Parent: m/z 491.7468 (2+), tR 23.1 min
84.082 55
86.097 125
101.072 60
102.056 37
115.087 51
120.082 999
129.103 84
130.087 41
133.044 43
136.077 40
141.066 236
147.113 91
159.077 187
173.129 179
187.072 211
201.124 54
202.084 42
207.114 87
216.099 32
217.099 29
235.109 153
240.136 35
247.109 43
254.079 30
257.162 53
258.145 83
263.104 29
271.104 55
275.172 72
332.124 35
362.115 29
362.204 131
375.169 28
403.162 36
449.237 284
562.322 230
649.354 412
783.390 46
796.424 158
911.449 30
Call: ADFSLSSQK, 99%
Mods: none; Elemental formula: C42H67N11O16; Monoisotopic mass: 981.4767 Da; Error: +2.4 ppm; Cleavages seen: 8 of 8; Neutral mass: 981.479 Da
Assigned peaks: 147.113 y1, 275.172 y2, 362.204 y3, 449.237 y4, 562.322 y5, 649.354 y6, 796.424 y7, 911.449 y8, 187.072 b2, 129.103 y1-18, 130.087 y1-17, 257.162 y2-18, 258.145 y2-17, 403.162 b4-18, 159.077 a2, 173.129 int SL-28, 201.124 int SL, 207.114 int FS-28, 216.099 int SQ, 217.099 int FS-18, 235.109 int FS, 263.104 int DF, 84.082 K-17 immonium, 86.097 L/I immonium, 101.072 Q immonium, 120.082 F immonium

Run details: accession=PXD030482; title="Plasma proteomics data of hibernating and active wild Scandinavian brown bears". The sample material stems from Ursus arctos arctos. The sample: material: blood plasma (EDTA); extract: 50K MWCO filter permeate. Protein digestion was performed with trypsin. Acquired on Q Exactive HF with HCD.